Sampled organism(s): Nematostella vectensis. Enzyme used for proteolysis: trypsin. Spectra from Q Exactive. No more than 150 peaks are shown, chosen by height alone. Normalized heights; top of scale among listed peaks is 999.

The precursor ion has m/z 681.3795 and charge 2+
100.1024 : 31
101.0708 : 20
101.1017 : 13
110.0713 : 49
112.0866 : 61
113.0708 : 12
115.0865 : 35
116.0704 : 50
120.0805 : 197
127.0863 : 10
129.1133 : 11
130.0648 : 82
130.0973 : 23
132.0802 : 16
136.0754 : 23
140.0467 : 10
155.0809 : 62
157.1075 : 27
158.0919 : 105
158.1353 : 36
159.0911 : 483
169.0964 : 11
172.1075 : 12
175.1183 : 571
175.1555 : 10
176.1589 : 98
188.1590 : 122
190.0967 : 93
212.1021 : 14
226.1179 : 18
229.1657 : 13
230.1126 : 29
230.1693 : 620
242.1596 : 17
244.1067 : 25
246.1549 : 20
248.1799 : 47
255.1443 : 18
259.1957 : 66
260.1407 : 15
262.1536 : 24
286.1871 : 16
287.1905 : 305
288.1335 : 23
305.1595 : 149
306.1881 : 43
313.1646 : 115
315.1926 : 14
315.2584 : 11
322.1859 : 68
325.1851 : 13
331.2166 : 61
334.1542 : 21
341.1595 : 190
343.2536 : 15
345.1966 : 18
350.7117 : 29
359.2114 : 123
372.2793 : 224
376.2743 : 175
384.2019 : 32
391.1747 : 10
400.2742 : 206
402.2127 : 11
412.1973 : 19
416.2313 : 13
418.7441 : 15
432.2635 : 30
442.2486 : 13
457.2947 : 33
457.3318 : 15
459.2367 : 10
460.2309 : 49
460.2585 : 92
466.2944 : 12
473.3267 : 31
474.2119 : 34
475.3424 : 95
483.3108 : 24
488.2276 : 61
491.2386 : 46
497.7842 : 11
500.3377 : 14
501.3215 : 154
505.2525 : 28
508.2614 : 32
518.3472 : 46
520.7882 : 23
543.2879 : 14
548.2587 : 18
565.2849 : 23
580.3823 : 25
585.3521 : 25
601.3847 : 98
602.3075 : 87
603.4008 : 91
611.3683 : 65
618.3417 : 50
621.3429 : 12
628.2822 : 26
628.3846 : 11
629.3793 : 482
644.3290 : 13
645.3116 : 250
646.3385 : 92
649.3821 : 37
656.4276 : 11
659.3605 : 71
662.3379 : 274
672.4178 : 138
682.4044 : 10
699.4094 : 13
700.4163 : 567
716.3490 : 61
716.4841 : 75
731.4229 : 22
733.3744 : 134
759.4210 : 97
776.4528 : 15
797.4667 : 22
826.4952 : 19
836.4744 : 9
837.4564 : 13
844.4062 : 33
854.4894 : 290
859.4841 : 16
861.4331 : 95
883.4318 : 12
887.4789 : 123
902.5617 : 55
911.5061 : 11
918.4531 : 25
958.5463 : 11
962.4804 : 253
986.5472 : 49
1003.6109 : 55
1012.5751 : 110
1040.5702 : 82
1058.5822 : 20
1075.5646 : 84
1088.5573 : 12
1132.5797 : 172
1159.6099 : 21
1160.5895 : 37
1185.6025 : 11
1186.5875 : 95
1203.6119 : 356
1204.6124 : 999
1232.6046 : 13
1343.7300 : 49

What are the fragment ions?
101.07: immonium Q, 112.09: immonium R-NH3, 120.08: immonium F, 127.09: int(PG-CO), 129.11: immonium R, 155.08: int(PG), 157.11: y1-H2O, 158.09: y1-NH3, 159.09: immonium W, 169.10: int(AP), 175.12: y1, 212.10: int(TQ-H2O), 226.12: int(APG), 230.11: int(TQ), 230.17: intact tag, 244.11: int(GW), 259.20: a1, 287.19: b1, 305.16: y2-NH3, 322.19: y2, 334.15: int(WF), 341.16: int(PGW), 372.28: a2, 391.17: int(GWF), 400.27: b2, 412.20: int(APGW), 473.33: a3, 483.31: b3-H2O, 488.23: int(PGWF), 491.24: y3-NH3, 501.32: b3, 508.26: y3, 548.26: y4-NH3, 565.28: y4, 601.38: a4, 611.37: b4-H2O, 629.38: b4, 645.31: y5-NH3, 662.34: y5, 672.42: a5, 700.42: b5, 716.35: y6-NH3, 733.37: y6, 797.47: b6, 826.50: a7, 836.47: b7-H2O, 837.46: b7-NH3, 844.41: y7-NH3, 854.49: b7, 861.43: y7, 962.48: y8, 1012.58: a8, 1040.57: b8, 1075.56: y9

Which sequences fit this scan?
(tmt)-GITQAPGWFR
P(correct): 99%